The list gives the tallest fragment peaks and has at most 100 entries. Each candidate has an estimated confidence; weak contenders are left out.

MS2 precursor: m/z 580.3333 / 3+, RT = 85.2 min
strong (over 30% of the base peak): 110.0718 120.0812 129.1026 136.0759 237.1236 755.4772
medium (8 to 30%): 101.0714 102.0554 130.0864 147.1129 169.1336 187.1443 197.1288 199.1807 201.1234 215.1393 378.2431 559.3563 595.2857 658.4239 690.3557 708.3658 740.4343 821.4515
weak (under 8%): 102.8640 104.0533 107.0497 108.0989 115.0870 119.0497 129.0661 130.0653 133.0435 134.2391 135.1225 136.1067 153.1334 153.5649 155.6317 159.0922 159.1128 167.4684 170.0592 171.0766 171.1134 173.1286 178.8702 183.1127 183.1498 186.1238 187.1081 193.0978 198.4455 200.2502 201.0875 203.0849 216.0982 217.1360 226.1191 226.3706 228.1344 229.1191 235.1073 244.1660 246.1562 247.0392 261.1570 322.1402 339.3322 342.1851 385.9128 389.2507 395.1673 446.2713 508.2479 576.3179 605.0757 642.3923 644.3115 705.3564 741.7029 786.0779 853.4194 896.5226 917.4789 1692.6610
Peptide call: GAEHLSLLYPVAVRTL
Match probability: 99%
Alternatives: none
Mods: none | Chemical formula: C80H131N21O22 | Cleavages seen: 10 of 15 | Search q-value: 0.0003 | Source protein: SH2 domain-containing adapter protein B (Shb, Q6PD21) | Protein positions: 488-503 | Species: Mus musculus
Marked peaks: imm Y at 136.08 | imm H at 110.07 | y7 at 755.48 | y5 at 559.36 | int. PV-CO at 169.13 | b7-H2O at 690.36 | y6 at 658.42 | imm E at 102.06 | a2 at 101.07 | int. LS at 201.12 | b8 at 821.45 | int. PV at 197.13 | y7²⁺ at 378.24 | b7 at 708.37 | y2-H2O at 215.14 | b6 at 595.29 | int. LS-CO at 173.13 | int. VA at 171.11 | y3 at 389.25 | y3-H2O²⁺ at 186.12 | b4 at 395.17 | int. AE at 201.09 | b5 at 508.25 | b2 at 129.07 | int. LS-H2O at 183.11

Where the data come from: The origin of the sample is Mus musculus. Conditions of this sample: fraction: SAX fraction pH 3. The protease here was trypsin. Tandem mass spectra were obtained by HCD.